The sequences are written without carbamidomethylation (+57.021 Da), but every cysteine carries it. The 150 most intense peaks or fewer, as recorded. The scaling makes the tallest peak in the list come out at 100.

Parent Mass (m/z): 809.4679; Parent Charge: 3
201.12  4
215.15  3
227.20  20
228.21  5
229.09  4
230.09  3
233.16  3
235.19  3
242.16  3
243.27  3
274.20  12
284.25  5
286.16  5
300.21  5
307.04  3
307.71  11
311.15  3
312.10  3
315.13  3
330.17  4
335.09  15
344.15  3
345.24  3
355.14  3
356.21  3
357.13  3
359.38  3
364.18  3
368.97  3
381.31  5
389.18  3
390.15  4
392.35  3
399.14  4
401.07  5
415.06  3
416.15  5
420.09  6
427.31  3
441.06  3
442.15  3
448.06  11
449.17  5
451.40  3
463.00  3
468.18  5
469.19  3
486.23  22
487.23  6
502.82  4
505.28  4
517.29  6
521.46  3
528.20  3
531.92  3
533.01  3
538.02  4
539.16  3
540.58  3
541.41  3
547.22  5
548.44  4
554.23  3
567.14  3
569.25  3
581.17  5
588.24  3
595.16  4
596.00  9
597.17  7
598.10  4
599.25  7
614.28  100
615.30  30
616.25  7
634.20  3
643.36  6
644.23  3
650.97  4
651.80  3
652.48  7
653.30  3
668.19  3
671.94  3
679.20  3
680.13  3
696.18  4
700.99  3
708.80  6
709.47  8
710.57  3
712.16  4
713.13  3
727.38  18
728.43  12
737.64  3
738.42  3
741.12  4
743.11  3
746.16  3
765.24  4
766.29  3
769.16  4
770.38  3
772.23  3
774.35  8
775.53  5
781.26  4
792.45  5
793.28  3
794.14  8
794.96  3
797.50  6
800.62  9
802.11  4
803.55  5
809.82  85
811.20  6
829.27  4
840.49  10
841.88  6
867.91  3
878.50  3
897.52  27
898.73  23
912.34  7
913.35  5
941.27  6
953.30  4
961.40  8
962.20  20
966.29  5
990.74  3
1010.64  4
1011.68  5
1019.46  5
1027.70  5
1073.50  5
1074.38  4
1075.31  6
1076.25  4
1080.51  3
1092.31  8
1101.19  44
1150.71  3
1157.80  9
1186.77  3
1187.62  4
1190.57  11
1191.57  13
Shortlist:
#1 IIYDLRPMALDDLGLIPTLRK (almost certain, 99%)
PTMs: none
Elemental formula: C111H188N28O30S
Theoretical neutral mass: 2425.3767 Da
Matched intensity: 25%
Cleavages seen: 11 of 20
Species: Bacillus subtilis
Measured neutral mass: 2425.382 Da
Ions assigned: 227.20 is b2, 307.71 is y5^2, 390.15 is b3, 505.28 is b4, 517.29 is y4, 614.28 is y5, 615.30 is y5 M+1, 727.38 is y6, 774.35 is b6, 775.53 is b6 M+1, 840.49 is y7, 897.52 is y8, 961.40 is y17^2, 1010.64 is y9, 1073.50 is b9

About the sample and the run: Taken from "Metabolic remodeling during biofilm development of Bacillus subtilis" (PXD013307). The sample analysed here came from Bacillus subtilis subsp. subtilis NCIB 3610 = ATCC 6051 = DSM 10. Recorded for this sample: strain: NCIB 3610; material: pellicle biofilm cells; time: 32 h. The peptides come from proteins digested with trypsin. Method used for fragmentation: HCD. MS2 resolution: low (0.5 m/z tolerance).